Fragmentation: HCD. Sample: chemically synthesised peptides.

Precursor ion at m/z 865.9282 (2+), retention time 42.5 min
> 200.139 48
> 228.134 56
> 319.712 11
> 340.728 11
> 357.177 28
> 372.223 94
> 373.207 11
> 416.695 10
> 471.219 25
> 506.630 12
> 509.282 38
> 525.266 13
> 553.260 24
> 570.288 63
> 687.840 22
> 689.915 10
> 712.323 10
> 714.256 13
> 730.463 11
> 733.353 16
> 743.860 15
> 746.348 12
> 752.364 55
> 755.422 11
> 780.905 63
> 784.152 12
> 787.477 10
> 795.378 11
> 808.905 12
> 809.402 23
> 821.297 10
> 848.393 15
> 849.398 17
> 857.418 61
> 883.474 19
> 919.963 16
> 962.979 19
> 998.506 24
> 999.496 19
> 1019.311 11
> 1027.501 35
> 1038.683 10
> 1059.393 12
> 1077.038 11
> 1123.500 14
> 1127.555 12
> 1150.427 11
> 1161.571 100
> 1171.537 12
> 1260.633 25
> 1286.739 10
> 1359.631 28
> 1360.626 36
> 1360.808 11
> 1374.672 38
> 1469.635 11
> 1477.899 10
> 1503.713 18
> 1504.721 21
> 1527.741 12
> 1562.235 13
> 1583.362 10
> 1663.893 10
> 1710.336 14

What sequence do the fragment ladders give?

Precursor neutral mass is 1729.842 Da (m/z 865.9282, charge state 2+).

y ladder, starting at 19.018 for water plus a proton, read from the C-terminus:
y? 372.223: +353.205 = residues left unassigned
y? 509.282: +137.059 = H
y? 755.422: +246.140 = maybe F + V; order not shown
y? 883.474: +128.052 = Q
y? 998.506: +115.032 = D
y? 1161.571: +163.065 = Y
y? 1260.633: +99.062 = V
y? 1374.672: +114.039 = N
y? 1503.713: +129.041 = E
What remains between the final y ion and the whole peptide (MH+)? 227.14 = maybe A + R, or L/I + N, or Q + V; order not shown

In the b series, reading runs from the N-terminus and begins at a proton (1.007):
b2 228.134: +227.127 = maybe A + R, or L/I + N, or Q + V; order not shown
b3 357.177: +129.043 = E
b4 471.219: +114.042 = N
b5 570.288: +99.069 = V
b6 733.353: +163.065 = Y
b? 1123.500: +390.147 = residues left unassigned
b? 1359.631: +236.131 = maybe H + V; order not shown
From the end of the b ladder to the whole peptide (MH+, less water): 353.21 = residues left unassigned

Given the precursor mass, the b ion at 1123.500 and the y ion at 755.422 break bonds that are 147.07 apart: F
Given the precursor mass, the b ion at 1123.500 and the y ion at 509.282 break bonds that are 99.07 apart: V

These singly charged ions give only part of the sequence: [227.127]ENVYDQFVH[353.205].

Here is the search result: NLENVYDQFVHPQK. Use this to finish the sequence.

Gap 227.127 -> NL (227.127)
Gap 353.205 -> PQK (353.206)
Its calculated mass is 1729.842 Da, and the precursor gives 1729.842.

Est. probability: 99%
Fragment ions:
200.139 a2
228.134 b2
357.177 b3
372.223 y3
471.219 b4
509.282 y4
553.260 b5-NH3
570.288 b5
687.840 y11^2+
733.353 b6
752.364 y12^2+
755.422 y6
808.905 y13^2+
809.402 y13^2+ isotope
857.418 p-NH3^2+
883.474 y7
998.506 y8
1123.500 b9
1161.571 y9
1260.633 y10
1359.631 b11
1360.626 b11 isotope
1374.672 y11
1503.713 y12
1504.721 y12 isotope